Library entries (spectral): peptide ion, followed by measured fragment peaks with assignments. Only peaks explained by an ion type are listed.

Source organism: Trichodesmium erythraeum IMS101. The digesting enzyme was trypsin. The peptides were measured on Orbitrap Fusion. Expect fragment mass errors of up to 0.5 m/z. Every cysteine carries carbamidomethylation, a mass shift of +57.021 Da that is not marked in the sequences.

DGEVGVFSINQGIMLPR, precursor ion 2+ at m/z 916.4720
    1275.64  1000 = y11
    1128.58  732 = y10
    1276.65  705 = y11 13C
    272.11  614 = y2
    928.45  610 = y8
    302.13  507 = b3
    1431.69  451 = y13
    1432.65  425 = y13 13C
    516.26  402 = y4
    458.15  397 = b5
    929.51  330 = y8 13C
    686.38  323 = y6
    1129.62  272 = y10 13C
    1041.53  266 = y9
    440.14  221 = b5-H2O
    814.47  197 = y7
    173.06  194 = b2
    175.16  189 = y1
    557.29  170 = b6
    401.11  170 = b4
Match probability: 99%

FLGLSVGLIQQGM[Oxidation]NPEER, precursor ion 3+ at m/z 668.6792
    848.37  1000 = y7
    530.26  768 = y4
    233.10  628 = a2
    175.10  564 = y1
    318.09  509 = b3
    849.36  481 = y7 13C
    644.36  447 = y5
    304.17  410 = y2
    531.24  364 = y4 13C
    656.34  344 = b7-H2O
    1104.43  320 = y9
    261.12  302 = b2
    500.27  285 = b5-H2O
    1105.42  265 = y9 13C
    403.29  222 = a4
    787.44  218 = b8 or y14^2+
    674.42  209 = b7
    831.33  198 = y7-NH3
    627.25  194 = y5-NH3
Match probability: 99%